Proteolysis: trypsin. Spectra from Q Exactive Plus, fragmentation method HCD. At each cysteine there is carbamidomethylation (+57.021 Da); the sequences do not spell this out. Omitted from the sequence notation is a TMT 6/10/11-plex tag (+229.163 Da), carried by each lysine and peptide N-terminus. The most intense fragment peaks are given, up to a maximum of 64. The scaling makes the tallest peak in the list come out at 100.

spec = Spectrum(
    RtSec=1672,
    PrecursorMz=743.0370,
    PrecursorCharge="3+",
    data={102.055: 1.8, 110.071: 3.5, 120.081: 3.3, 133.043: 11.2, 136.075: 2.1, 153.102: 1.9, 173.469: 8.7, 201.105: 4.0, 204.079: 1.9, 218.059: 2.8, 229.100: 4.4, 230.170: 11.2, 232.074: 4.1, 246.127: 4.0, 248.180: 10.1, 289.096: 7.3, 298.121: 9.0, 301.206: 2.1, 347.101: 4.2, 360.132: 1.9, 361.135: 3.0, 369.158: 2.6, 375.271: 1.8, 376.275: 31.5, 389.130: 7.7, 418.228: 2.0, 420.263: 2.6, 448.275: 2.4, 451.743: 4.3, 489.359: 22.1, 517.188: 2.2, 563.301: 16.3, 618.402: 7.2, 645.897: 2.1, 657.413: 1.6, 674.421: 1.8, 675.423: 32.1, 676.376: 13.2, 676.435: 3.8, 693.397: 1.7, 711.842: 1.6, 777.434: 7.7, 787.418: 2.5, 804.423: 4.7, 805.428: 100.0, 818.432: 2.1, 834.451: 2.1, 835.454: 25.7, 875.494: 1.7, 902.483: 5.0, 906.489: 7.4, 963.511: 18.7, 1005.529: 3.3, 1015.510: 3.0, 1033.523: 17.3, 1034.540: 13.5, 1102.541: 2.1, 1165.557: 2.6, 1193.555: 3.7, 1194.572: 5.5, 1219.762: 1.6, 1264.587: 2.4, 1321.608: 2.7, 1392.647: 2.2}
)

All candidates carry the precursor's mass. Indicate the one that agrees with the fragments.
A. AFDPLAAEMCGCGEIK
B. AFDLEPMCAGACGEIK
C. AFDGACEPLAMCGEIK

Candidate B: AFDLEPMCAGACGEIK.

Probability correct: 0.99
Ion assignments: E immonium 102.06; F immonium 120.08; C(cam) immonium 133.04; internal-PM-CO 201.11; internal-CA-CO 204.08; internal-CG 218.06; internal-PM 229.10; whole tag 230.17; internal-CA 232.07; internal-CAG 289.10; b1 301.21; internal-CGE 347.10; internal-CAGA 360.13; y1 376.28; internal-PMC 389.13; y5(2+) 418.23; b2 448.28; y2 489.36; internal-PMCAG 517.19; b3 563.30; y3 618.40; y4-H2O 657.41; y4 675.42; y11(2+) 711.84; a5 777.43; b5-H2O 787.42; b5 805.43; y5-NH3 818.43; y5 835.45; b6 902.48; y6 906.49; y7 963.51; a7 1005.53; b7-H2O 1015.51; b7 1033.52; y8 1034.54; a8 1165.56; b8 1193.56; y9 1194.57; b9 1264.59; b10 1321.61; b11 1392.65